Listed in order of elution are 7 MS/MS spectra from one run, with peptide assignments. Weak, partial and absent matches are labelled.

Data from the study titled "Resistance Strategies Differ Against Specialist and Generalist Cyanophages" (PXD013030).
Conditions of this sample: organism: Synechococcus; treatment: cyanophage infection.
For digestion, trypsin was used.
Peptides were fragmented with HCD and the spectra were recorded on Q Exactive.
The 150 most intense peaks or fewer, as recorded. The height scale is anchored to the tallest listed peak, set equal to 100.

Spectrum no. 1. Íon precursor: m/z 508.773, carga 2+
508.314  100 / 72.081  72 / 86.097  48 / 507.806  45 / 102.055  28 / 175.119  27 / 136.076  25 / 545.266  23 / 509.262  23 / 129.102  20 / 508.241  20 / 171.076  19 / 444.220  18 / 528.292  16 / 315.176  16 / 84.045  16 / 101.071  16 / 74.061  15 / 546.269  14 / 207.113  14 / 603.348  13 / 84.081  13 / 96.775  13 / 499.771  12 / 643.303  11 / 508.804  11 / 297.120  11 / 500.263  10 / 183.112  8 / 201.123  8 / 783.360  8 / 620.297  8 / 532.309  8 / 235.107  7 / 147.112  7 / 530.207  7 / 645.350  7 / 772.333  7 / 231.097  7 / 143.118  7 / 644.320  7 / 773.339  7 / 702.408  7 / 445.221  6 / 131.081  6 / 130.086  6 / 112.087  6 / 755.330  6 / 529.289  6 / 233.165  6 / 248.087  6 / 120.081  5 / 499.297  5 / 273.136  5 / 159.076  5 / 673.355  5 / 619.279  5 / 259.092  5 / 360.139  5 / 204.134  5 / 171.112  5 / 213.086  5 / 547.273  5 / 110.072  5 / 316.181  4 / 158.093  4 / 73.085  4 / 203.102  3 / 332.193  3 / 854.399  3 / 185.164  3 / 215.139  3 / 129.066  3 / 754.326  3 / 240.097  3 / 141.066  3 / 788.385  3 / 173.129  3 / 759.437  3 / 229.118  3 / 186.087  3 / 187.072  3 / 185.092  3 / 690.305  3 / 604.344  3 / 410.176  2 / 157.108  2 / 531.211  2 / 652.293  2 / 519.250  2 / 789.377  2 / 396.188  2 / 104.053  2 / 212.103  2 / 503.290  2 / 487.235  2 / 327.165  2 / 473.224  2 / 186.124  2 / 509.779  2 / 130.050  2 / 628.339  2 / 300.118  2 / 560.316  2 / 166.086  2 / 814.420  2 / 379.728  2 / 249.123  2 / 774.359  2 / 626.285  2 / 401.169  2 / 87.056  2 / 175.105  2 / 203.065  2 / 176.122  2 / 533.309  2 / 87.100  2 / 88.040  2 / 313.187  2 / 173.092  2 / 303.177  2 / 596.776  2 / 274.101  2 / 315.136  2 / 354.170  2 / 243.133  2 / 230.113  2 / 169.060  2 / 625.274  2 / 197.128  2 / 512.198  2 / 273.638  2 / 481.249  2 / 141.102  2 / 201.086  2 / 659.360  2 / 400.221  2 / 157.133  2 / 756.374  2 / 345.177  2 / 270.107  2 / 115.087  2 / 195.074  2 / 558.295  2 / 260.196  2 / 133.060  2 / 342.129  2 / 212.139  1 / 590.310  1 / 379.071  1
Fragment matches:
147.11,y1
204.13,y2
332.19,y3
532.31,y5
603.35,y6
702.41,y7
187.07,b2
129.10,y1-H2O
130.09,y1-NH3
186.12,y2-H2O
169.06,b2-H2O
297.12,b3-H2O
396.19,b4-H2O
102.06,a1
159.08,a2
499.77,prec-H2O 2+
500.26,prec-NH3 2+
400.22,internal ASLQ
72.08,V immonium
84.05,E-H2O immonium
84.08,K-NH3 immonium
86.10,L/I immonium
101.07,Q immonium
73.09,V immonium isotope
87.10,L/I immonium isotope
533.31,y5 isotope
Candidate: EGQVASLQGK - 90%

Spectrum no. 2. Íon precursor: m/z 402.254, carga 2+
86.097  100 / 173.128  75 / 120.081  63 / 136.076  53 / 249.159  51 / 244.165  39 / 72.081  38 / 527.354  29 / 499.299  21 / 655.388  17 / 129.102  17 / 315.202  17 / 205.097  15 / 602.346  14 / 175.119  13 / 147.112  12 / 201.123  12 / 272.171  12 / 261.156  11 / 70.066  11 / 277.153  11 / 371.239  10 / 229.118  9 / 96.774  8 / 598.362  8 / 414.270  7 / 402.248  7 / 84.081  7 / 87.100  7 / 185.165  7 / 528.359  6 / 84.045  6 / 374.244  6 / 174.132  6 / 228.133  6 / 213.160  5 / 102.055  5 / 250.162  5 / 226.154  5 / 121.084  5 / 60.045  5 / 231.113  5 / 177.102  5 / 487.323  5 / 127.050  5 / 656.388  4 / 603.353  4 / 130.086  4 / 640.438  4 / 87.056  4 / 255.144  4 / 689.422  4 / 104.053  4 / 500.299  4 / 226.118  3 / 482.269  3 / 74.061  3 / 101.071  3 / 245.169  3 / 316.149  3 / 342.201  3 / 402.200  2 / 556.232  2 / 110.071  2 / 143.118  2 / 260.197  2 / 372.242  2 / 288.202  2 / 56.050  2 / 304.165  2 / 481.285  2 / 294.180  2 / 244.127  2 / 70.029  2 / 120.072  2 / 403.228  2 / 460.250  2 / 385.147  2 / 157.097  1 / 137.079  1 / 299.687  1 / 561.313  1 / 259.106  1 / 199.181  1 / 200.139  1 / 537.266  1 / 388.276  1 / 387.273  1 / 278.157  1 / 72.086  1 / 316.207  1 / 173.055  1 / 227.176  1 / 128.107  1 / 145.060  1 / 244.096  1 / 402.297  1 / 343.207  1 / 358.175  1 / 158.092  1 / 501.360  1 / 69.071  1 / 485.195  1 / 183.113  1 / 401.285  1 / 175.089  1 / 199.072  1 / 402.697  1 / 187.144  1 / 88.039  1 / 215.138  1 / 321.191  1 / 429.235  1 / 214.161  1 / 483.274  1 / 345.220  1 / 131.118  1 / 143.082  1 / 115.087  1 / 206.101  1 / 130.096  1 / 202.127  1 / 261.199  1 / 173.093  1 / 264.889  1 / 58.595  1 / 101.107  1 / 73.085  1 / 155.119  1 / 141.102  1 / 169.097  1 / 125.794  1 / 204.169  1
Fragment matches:
147.11,y1
244.17,y2
315.20,y3
414.27,y4
527.35,y5
640.44,y6
277.15,b2
129.10,y1-H2O
130.09,y1-NH3
226.15,y2-H2O
249.16,a2
141.10,internal AP-CO
169.10,internal AP
185.17,internal LV-CO
199.18,internal IL-CO
213.16,internal LV
227.18,internal IL
70.07,P immonium
72.08,V immonium
84.08,K-NH3 immonium
86.10,L/I immonium
101.11,K immonium
136.08,Y immonium
73.09,V immonium isotope
87.10,L/I immonium isotope
137.08,Y immonium isotope
214.16,internal LV isotope
245.17,y2 isotope
250.16,a2 isotope
278.16,b2 isotope
316.21,y3 isotope
528.36,y5 isotope
Candidate: YILVAPK - 99%

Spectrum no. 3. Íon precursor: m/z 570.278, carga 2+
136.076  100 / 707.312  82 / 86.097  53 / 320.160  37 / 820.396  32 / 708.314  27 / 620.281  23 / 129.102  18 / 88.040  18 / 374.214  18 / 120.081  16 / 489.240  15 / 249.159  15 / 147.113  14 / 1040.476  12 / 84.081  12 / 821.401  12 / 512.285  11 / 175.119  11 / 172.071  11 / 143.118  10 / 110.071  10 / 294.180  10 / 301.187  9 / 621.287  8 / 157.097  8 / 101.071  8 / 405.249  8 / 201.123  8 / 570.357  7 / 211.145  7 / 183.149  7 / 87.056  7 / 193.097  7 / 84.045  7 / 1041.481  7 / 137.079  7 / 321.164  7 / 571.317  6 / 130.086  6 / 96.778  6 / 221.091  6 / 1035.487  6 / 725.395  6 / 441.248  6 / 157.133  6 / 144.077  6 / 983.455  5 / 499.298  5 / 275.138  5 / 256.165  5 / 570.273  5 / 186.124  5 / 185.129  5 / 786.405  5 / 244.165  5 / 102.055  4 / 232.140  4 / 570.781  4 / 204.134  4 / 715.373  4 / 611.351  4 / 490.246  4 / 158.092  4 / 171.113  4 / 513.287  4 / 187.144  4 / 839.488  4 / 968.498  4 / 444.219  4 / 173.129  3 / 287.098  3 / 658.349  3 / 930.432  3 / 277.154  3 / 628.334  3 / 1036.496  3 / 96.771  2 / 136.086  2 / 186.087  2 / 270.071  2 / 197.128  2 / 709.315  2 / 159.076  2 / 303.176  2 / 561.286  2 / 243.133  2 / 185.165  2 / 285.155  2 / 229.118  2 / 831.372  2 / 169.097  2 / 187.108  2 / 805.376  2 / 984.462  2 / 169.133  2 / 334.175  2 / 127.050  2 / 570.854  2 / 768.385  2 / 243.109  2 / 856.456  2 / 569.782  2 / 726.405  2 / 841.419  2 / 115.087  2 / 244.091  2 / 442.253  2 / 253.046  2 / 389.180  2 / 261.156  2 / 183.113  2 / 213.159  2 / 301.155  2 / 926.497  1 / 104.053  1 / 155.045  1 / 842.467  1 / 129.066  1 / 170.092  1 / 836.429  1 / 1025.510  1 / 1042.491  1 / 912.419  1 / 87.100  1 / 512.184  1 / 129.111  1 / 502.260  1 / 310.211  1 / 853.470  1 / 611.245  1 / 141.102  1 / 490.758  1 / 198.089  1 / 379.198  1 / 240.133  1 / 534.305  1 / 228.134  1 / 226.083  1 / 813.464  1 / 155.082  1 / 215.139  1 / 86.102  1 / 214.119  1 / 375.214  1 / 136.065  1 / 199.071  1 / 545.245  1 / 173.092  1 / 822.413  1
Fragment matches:
147.11,y1
294.18,y2
441.25,y3
512.29,y4
611.35,y5
725.40,y6
1025.51,y9
172.07,b2
287.10,b3
129.10,y1-H2O
130.09,y1-NH3
277.15,y2-NH3
836.43,y7-NH3
155.05,b2-NH3
270.07,b3-NH3
611.25,b6-NH3
87.06,a1
144.08,a2
570.27,prec 2+
84.05,Q-NH3 immonium
84.08,K-NH3 immonium
88.04,D immonium
101.07,Q immonium
120.08,F immonium
442.25,y3 isotope
513.29,y4 isotope
726.41,y6 isotope
Candidate: NGDQNVAFFK - 90%

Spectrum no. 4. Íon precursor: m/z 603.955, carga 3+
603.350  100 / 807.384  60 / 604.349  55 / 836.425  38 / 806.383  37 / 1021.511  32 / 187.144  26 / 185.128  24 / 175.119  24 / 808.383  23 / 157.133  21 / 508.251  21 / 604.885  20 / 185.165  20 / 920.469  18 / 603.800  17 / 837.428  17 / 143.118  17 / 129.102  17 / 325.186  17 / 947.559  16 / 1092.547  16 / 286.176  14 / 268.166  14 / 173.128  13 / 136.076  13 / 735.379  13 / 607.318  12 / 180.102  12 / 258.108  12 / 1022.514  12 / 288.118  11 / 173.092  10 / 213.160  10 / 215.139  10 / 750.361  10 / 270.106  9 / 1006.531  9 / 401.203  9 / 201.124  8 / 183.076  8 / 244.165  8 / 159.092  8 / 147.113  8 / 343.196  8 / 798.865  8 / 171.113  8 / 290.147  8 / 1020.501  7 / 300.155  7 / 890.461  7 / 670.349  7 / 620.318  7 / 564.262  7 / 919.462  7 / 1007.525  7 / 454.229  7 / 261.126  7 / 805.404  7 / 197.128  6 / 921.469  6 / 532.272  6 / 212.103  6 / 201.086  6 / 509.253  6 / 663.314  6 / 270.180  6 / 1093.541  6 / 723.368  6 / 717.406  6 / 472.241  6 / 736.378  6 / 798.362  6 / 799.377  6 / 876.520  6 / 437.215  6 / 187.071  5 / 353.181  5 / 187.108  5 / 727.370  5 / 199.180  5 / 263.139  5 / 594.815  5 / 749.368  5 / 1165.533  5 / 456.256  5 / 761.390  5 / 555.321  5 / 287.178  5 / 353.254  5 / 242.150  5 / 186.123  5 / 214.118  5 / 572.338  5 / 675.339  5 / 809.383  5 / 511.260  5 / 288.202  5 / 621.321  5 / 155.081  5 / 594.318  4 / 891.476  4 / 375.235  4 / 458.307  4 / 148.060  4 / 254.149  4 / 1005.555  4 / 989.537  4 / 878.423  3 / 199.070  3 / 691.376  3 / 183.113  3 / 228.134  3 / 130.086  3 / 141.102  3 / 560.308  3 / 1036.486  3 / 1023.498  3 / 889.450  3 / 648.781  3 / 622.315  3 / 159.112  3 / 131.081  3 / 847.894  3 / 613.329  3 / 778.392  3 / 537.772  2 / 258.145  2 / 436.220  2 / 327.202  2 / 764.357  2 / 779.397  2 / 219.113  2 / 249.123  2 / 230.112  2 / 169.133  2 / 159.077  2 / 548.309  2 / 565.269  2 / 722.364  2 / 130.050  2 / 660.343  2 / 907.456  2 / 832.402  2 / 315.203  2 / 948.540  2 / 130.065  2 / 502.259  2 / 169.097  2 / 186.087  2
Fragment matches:
175.12,y1
290.15,y2
564.26,y4
778.39,y6
907.46,y7
454.23,y7 2+
1036.49,y8
1165.53,y9
648.78,y10 2+
798.36,y13 2+
847.89,y14 2+
213.16,b2
185.17,a2
565.27,y4 isotope
779.40,y6 isotope
798.87,y13 2+ isotope
Candidate: LVDALMEEETLHHDR via the M+2 peak - 20%; LTNAQIQAM[+15.9949]WEAFDR - 10%
More than one peptide fits the precursor and some of the fragments.

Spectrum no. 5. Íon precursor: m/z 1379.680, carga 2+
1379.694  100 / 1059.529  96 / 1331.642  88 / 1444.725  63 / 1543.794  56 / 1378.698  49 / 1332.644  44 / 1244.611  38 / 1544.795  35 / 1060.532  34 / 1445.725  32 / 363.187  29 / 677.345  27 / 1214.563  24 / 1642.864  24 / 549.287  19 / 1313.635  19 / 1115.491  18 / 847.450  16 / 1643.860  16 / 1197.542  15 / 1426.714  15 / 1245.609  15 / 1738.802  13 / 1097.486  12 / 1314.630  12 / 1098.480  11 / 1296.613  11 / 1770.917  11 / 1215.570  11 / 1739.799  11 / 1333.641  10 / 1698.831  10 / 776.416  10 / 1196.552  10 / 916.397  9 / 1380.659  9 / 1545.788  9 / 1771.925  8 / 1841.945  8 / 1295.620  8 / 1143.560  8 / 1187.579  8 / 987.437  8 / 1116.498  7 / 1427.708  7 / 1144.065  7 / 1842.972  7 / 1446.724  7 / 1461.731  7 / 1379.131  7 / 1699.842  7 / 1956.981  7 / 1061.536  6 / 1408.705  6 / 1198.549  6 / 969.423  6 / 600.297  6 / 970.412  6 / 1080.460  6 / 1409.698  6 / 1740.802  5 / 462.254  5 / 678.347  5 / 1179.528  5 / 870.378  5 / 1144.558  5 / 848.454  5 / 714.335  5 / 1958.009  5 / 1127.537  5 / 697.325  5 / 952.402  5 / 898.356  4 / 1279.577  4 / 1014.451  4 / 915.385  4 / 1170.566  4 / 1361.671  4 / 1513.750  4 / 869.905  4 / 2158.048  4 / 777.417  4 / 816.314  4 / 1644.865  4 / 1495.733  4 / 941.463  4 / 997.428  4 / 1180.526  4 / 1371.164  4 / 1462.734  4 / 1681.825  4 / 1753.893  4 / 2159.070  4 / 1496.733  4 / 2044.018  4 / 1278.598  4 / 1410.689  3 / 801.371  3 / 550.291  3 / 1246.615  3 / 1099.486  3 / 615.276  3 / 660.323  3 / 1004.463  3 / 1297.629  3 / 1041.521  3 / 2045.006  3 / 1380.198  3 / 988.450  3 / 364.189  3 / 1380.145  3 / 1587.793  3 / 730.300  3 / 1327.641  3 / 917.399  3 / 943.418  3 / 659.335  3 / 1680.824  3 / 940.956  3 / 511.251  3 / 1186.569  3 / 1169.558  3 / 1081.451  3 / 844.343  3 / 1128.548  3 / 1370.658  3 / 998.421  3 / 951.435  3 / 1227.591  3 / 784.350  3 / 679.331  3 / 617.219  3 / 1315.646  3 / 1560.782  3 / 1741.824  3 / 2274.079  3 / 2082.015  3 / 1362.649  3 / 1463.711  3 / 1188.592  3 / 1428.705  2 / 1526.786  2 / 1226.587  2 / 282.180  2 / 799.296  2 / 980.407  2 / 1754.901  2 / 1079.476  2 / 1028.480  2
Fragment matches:
363.19,y3
462.25,y4
549.29,y5
677.35,y6
776.42,y7
847.45,y8
1059.53,y10
1187.58,y11
1244.61,y12
1331.64,y13
1444.73,y14
1543.79,y15
1642.86,y16
1770.92,y17
1841.95,y18
1956.98,y19
2044.02,y20
2158.05,y21
600.30,b6
714.34,b7
801.37,b8
916.40,b9
987.44,b10
1115.49,b11
1214.56,b12
1313.64,b13
1426.71,b14
1513.75,b15
1698.83,b17
659.34,y6-H2O
660.32,y6-NH3
1041.52,y10-H2O
1170.57,y11-NH3
1226.59,y12-H2O
1227.59,y12-NH3
1753.89,y17-NH3
282.18,b3-H2O
784.35,b8-NH3
969.42,b10-H2O
970.41,b10-NH3
1097.49,b11-H2O
1196.55,b12-H2O
1197.54,b12-NH3
1295.62,b13-H2O
1296.61,b13-NH3
1408.71,b14-H2O
1495.73,b15-H2O
1680.82,b17-H2O
1186.57,a12
1370.66,prec-NH3 2+
511.25,internal PDAVQ
364.19,y3 isotope
550.29,y5 isotope
678.35,y6 isotope
777.42,y7 isotope
848.45,y8 isotope
917.40,b9 isotope
1060.53,y10 isotope
1061.54,y10 2nd isotope
1098.48,b11-H2O isotope
1099.49,b11-H2O 2nd isotope
1116.50,b11 isotope
1188.59,y11 isotope
1198.55,b12-NH3 isotope
1215.57,b12 isotope
1245.61,y12 isotope
1246.62,y12 2nd isotope
1314.63,b13 isotope
1332.64,y13 isotope
1333.64,y13 2nd isotope
1371.16,prec-NH3 2+ isotope
1409.70,b14-H2O isotope
1410.69,b14-H2O 2nd isotope
1427.71,b14 isotope
1428.71,b14 2nd isotope
1445.73,y14 isotope
1446.72,y14 2nd isotope
1496.73,b15-H2O isotope
1544.80,y15 isotope
1545.79,y15 2nd isotope
1643.86,y16 isotope
1644.87,y16 2nd isotope
1681.83,b17-H2O isotope
1699.84,b17 isotope
1754.90,y17-NH3 isotope
1771.93,y17 isotope
2045.01,y20 isotope
Candidate: VSIANDNSDAQVVISGQPDAVQSVSEK via the M+1 peak - 99%

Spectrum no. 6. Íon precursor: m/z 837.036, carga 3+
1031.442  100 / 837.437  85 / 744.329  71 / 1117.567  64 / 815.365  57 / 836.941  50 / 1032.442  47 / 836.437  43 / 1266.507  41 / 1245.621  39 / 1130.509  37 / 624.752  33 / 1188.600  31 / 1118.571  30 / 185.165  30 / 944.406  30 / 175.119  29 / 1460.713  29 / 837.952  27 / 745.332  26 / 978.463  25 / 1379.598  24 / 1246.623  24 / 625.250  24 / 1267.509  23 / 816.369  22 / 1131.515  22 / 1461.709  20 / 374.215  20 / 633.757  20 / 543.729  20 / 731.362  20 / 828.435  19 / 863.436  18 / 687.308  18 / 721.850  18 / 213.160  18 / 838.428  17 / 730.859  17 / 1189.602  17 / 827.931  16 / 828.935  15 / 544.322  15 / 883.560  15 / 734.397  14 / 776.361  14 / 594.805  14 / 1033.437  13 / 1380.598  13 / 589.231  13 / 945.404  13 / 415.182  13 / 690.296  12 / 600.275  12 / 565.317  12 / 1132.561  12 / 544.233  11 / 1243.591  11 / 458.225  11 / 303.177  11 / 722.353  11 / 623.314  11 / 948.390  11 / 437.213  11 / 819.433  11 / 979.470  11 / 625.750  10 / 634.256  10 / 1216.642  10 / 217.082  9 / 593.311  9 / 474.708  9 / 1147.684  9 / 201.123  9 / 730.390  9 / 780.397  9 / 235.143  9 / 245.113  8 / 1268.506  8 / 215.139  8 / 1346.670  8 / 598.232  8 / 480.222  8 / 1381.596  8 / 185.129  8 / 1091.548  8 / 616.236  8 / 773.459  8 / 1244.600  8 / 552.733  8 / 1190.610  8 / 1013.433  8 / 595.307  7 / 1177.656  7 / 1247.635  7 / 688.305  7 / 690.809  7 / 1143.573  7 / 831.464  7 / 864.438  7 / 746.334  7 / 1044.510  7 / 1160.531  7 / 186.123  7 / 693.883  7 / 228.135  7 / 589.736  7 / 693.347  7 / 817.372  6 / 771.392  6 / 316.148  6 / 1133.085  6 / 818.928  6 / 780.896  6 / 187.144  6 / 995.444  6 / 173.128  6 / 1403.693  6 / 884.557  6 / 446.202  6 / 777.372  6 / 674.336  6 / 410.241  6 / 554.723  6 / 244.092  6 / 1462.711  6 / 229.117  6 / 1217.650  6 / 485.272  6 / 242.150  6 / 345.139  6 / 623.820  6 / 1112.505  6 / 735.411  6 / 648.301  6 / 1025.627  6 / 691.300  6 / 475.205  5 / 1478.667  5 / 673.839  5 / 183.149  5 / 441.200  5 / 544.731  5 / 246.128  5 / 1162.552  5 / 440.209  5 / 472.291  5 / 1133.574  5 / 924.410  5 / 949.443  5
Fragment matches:
175.12,y1
437.21,y3
600.28,y4
687.31,y5
744.33,y6
815.37,y7
944.41,y8
1031.44,y9
1130.51,y10
1243.59,y11
446.20,b3
648.30,b5
776.36,b6
474.71,b8 2+
554.72,b9 2+
598.23,b10 2+
1266.51,b11
633.76,b11 2+
1379.60,b12
690.30,b12 2+
1478.67,b13
1013.43,y9-H2O
1112.51,y10-H2O
589.23,b10-H2O 2+
624.75,b11-H2O 2+
185.13,internal AL
185.17,internal LV-CO
213.16,internal LV
217.08,internal SE
316.15,internal VSE
345.14,internal SEAG
475.21,b8 2+ isotope
589.74,b10-H2O 2+ isotope
625.25,b11-H2O 2+ isotope
625.75,b11-H2O 2+ 2nd isotope
634.26,b11 2+ isotope
688.31,y5 isotope
745.33,y6 isotope
746.33,y6 2nd isotope
816.37,y7 isotope
817.37,y7 2nd isotope
945.40,y8 isotope
1032.44,y9 isotope
1033.44,y9 2nd isotope
1131.52,y10 isotope
1244.60,y11 isotope
1267.51,b11 isotope
1268.51,b11 2nd isotope
1380.60,b12 isotope
1381.60,b12 2nd isotope
Candidate: K[+57.0215]METTQGDC[+57.0215]SALVSEAGSYFDR - 55%; [+57.0215]-KMETTQGDC[+57.0215]SALVSEAGSYFDR - 25%
The peaks do not settle the modification site.

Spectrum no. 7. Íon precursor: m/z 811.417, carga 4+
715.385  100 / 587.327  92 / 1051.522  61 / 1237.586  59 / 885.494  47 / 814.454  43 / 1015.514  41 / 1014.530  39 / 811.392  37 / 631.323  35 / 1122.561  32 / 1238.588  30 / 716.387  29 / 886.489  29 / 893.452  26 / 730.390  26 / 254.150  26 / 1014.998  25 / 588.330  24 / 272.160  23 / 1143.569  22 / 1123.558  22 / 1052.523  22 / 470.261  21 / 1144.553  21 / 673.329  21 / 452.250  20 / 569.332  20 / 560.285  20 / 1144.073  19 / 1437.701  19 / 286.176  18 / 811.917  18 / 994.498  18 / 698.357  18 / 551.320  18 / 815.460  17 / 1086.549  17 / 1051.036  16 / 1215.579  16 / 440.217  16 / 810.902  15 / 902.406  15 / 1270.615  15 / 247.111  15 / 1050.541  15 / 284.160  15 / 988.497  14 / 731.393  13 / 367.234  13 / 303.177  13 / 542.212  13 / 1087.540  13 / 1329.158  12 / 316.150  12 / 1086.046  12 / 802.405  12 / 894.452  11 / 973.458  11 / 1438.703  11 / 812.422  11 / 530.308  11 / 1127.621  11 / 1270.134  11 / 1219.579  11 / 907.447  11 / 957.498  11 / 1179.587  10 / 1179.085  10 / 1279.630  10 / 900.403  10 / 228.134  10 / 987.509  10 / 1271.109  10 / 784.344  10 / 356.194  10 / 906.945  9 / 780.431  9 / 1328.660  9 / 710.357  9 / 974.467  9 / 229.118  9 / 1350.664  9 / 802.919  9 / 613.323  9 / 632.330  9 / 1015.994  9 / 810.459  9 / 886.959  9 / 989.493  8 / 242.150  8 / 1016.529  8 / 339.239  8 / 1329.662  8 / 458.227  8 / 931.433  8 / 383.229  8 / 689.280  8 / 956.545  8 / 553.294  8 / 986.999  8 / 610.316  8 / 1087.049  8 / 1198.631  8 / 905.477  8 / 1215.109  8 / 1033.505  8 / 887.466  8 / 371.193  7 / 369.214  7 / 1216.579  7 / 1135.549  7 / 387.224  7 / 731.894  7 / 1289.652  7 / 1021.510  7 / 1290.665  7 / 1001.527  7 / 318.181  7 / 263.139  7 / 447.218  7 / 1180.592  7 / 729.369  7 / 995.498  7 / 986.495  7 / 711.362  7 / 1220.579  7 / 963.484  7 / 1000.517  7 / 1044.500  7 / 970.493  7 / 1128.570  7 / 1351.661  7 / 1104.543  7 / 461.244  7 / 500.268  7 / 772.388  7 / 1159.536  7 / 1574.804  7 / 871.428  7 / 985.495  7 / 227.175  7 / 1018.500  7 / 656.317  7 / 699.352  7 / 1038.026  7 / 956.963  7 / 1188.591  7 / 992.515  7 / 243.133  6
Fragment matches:
303.18,y2
530.31,y4
587.33,y5
715.39,y6
814.45,y7
885.49,y8
1014.53,y9
1127.62,y10
986.50,y17 2+
1015.00,y18 2+
1050.54,y19 2+
1086.05,y20 2+
1179.09,y22 2+
286.18,b3
387.22,b4
1143.57,b12
1574.80,b16
1328.66,b26 2+
698.36,y6-NH3
613.32,y11-NH3 2+
1270.13,y24-H2O 2+
1270.62,y24-NH3 2+
369.21,b4-H2O
470.26,b5-H2O
569.33,b6-H2O
871.43,b18-NH3 2+
356.19,internal NIQ
371.19,internal VT[+27.9949]AA
588.33,y5 isotope
716.39,y6 isotope
815.46,y7 isotope
886.49,y8 isotope
987.00,y17 2+ isotope
987.51,y17 2+ 2nd isotope
1051.04,y19 2+ isotope
1086.55,y20 2+ isotope
1087.05,y20 2+ 2nd isotope
1179.59,y22 2+ isotope
1271.11,y24-NH3 2+ isotope
1329.16,b26 2+ isotope
1329.66,b26 2+ 2nd isotope
Candidate: SVVTTVVT[+27.9949]AADAAGRFPSQNDLEAVQGNIQR - 85%